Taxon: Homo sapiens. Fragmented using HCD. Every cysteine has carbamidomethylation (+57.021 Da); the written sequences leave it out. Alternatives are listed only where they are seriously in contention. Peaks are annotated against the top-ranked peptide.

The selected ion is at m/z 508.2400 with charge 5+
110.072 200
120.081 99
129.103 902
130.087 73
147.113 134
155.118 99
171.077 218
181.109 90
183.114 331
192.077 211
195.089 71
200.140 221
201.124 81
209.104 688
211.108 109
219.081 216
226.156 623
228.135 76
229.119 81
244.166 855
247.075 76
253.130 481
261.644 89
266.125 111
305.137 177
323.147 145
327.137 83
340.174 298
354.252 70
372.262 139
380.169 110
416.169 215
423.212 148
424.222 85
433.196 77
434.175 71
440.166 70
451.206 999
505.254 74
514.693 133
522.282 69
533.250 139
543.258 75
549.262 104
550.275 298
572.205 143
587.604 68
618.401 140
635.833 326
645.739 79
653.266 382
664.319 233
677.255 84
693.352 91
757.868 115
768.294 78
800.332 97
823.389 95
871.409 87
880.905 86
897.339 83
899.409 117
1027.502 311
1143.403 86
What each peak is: H immonium 110.072, F immonium 120.081, y1-H2O 129.103, y1-NH3 130.087, y1 147.113, a2 181.109, internal HG 195.089, internal QV-CO 200.140, internal LD-CO 201.124, b2 209.104, internal DM-CO 219.081, y2-H2O 226.156, internal QV 228.135, internal LD 229.119, y2 244.166, internal DM 247.075, b3 266.125, b4-H2O 305.137, b4 323.147, y3-H2O 354.252, y3 372.262, internal HGGQ 380.169, a5 423.212, y10+++ 424.222, b5-H2O 433.196, b5-NH3 434.175, b5 451.206, a6 522.282, b6-NH3 533.250, y13+++ 549.262, b6 550.275, y14+++ 587.604, y5 618.401, y10++ 635.833, b7 664.319, y11++ 693.352, y12++ 757.868, y13++ 823.389, y14++ 880.905
ID: AHGGQVNLDMEDHRDEDFVKPK
Match confidence: probable
Chemical formula: C107H165N33O37S
Calculated mass: 2536.1765 Da
Error: -5.1 ppm
Matched intensity: 68%
Backbone bonds with an ion: 15 of 21
Measured neutral mass: 2536.164 Da